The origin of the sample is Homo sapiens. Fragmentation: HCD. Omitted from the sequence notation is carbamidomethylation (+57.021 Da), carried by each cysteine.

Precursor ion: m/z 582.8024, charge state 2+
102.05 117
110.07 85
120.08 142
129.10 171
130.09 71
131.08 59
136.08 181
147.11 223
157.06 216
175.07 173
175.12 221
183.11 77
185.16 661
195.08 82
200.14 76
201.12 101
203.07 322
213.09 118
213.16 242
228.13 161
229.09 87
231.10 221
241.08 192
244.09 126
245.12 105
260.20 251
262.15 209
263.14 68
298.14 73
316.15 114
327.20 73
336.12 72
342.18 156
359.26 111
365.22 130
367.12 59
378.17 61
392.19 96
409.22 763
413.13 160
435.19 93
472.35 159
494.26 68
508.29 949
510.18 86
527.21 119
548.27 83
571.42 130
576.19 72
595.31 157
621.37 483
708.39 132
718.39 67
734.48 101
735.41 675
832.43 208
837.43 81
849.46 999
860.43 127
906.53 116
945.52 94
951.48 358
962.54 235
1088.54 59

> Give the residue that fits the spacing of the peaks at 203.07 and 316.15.
Taking the difference yields 113.08, in agreement with leucine or isoleucine (L/I), residue mass 113.08.

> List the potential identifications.
SDLNNLVFSR
Chance of being right: 0.99
Lower-ranked matches: none

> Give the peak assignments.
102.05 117 n/a
110.07 85 n/a
120.08 142 imm(F)
129.10 171 n/a
130.09 71 n/a
131.08 59 n/a
136.08 181 n/a
147.11 223 n/a
157.06 216 n/a
175.07 173 a2
175.12 221 y1
183.11 77 n/a
185.16 661 int(LV-28)
195.08 82 n/a
200.14 76 int(LN-28)
201.12 101 n/a
203.07 322 b2
213.09 118 n/a
213.16 242 int(LV)
228.13 161 int(LN)
229.09 87 int(NN)
231.10 221 n/a
241.08 192 n/a
244.09 126 n/a
245.12 105 y2-17
260.20 251 n/a
262.15 209 y2
263.14 68 n/a
298.14 73 b3-18
316.15 114 b3
327.20 73 int(NLV)
336.12 72 n/a
342.18 156 int(LNN)
359.26 111 n/a
365.22 130 n/a
367.12 59 n/a
378.17 61 n/a
392.19 96 y3-17
409.22 763 y3
413.13 160 n/a
435.19 93 n/a
472.35 159 n/a
494.26 68 n/a
508.29 949 y4
510.18 86 n/a
527.21 119 b5-17
548.27 83 n/a
571.42 130 n/a
576.19 72 n/a
595.31 157 n/a
621.37 483 y5
708.39 132 n/a
718.39 67 y6-17
734.48 101 n/a
735.41 675 y6
832.43 208 y7-17
837.43 81 n/a
849.46 999 y7
860.43 127 n/a
906.53 116 n/a
945.52 94 y8-17
951.48 358 n/a
962.54 235 y8
1088.54 59 n/a
Probably co-isolated: EEGDYVLVLK, charge 2, m/z 582.81; its peaks: y1 147.11, y2 260.20, y3 359.26, y4 472.35, y5 571.42, y6 734.48, y8 906.53